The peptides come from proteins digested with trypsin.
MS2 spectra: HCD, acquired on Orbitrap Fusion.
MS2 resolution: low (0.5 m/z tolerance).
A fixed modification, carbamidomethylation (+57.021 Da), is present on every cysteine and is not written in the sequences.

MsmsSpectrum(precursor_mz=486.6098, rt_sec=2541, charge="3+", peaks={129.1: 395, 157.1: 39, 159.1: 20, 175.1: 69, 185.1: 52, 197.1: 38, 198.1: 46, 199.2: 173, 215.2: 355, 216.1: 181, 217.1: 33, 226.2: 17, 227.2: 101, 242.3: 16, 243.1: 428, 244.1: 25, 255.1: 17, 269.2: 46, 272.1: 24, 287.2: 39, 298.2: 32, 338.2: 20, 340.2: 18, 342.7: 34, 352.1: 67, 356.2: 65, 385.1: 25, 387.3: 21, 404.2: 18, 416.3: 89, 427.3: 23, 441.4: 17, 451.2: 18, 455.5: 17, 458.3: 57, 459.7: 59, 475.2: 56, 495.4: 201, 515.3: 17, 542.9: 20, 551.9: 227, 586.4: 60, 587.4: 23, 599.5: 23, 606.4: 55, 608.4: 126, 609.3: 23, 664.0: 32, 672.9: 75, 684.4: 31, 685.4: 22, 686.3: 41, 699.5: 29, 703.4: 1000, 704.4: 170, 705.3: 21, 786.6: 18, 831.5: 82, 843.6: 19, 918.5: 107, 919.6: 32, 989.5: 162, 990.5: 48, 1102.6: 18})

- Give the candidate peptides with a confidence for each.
  IEIIASKPMATQR
Confidence: 99%

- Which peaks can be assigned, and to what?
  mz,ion
157.1,y1-H2O
175.1,y1
215.2,a2
243.1,b2
352.1,y6++
356.2,b3
404.2,y3
416.3,y7++
458.3,y4-NH3
459.7,y8++
475.2,y4
495.4,y9++
551.9,y10++
606.4,y5
608.4,y11++
672.9,y12++
686.3,y6-NH3
703.4,y6
704.4,y6 iso1
831.5,y7
918.5,y8
919.6,y8 iso1
989.5,y9
990.5,y9 iso1
1102.6,y10

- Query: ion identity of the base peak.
  m/z 703.4 is identified as y6, representing the last 6 residues (PMATQR), charge 1+.

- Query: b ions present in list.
  b2 and b3.